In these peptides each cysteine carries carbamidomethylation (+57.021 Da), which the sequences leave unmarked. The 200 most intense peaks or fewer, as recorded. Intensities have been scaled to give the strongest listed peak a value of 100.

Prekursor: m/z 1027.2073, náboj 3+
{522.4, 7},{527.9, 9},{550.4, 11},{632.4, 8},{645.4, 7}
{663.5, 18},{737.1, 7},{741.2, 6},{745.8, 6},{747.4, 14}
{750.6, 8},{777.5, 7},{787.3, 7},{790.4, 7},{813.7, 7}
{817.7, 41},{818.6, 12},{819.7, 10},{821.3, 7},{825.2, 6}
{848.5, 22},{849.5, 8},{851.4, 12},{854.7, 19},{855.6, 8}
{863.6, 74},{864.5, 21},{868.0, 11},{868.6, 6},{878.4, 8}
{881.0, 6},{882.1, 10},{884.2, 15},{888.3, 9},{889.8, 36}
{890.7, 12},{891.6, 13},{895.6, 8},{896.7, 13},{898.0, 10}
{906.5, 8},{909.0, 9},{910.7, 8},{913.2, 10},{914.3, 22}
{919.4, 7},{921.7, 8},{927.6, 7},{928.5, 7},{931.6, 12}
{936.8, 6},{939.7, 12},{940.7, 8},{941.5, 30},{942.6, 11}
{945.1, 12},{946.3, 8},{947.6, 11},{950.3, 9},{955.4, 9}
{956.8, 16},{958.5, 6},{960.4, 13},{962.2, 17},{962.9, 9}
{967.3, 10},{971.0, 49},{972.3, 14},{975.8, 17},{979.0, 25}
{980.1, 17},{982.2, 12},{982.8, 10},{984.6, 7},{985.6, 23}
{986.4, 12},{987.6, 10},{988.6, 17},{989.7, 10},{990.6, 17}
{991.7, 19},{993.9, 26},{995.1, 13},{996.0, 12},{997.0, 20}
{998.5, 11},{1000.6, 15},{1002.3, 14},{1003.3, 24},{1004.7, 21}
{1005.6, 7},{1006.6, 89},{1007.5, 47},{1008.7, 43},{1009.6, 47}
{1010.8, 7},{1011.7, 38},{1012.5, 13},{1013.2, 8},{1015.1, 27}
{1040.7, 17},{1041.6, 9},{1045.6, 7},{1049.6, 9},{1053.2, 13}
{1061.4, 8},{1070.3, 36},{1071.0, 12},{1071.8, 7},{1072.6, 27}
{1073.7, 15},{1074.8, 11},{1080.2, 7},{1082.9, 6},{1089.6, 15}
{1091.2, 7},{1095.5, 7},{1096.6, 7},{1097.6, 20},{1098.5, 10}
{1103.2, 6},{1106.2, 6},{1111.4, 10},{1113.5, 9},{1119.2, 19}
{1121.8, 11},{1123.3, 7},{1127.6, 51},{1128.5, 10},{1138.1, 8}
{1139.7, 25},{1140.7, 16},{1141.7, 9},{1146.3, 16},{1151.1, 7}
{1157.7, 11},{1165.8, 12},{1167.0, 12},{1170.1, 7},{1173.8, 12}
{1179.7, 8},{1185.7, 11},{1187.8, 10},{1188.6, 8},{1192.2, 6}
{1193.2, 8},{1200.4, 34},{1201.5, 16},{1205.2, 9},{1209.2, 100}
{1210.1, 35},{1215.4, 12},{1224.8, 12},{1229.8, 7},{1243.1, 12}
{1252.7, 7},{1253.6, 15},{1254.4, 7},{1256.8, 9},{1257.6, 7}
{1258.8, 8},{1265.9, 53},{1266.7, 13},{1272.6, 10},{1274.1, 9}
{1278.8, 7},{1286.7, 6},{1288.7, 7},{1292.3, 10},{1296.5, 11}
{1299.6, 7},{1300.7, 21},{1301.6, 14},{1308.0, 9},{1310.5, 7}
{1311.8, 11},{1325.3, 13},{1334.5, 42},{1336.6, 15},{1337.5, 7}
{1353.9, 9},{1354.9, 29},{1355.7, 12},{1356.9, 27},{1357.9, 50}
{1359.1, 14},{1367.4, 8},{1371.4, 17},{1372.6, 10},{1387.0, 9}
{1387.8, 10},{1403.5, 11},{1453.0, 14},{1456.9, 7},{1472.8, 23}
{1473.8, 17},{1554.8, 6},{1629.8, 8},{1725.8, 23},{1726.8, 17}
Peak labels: 632.4 y6, 747.4 y7, 848.5 y8, 985.6 y9, 1072.6 y10, 1185.7 y11, 1300.7 y12, 1472.8 y14, 737.1 y14^2, 1725.8 y17, 863.6 y17^2, 914.3 y18^2, 971.0 y19^2, 1070.3 y21^2, 1127.6 y22^2, 1209.2 y23^2, 1265.9 y24^2, 1334.5 y25^2, 550.4 b5, 663.5 b6, 941.5 b8, 1040.7 b9, 1139.7 b10, 1253.6 b11, 1004.7 b19^2, 1224.8 b23^2, 645.4 b6-H2O, 849.5 y8+i, 942.6 b8+i, 986.4 y9+i, 1041.6 b9+i, 1073.7 y10+i, 1140.7 b10+i, 1301.6 y12+i, 1473.8 y14+i, 1726.8 y17+i
Best match: ISVLHLYDVVNTPGVTADLSHTDTSAVVR (prob. 0.99)
Molecular formula: C135H219N37O45; Calculated monoisotopic mass: 3078.5986 Da; Precursor mass error: +0.5 ppm; Protein match: Malate dehydrogenase (KP509_28G009700, A0A8T2RC08); Position in protein: 71-99; Protein's organism: Ceratopteris richardii; Specificity: one end was not made by the enzyme

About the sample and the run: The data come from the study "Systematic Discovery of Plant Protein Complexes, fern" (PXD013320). Source species: Ceratopteris richardii. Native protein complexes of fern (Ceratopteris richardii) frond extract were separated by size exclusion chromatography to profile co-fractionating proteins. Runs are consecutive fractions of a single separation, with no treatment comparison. Experimental condition: run type: fraction series; material: frond extract; extract: native extract, size exclusion chromatography. Cleavage enzyme: trypsin. MS/MS acquired on Orbitrap Fusion. Fragment m/z values are accurate only to about 0.5.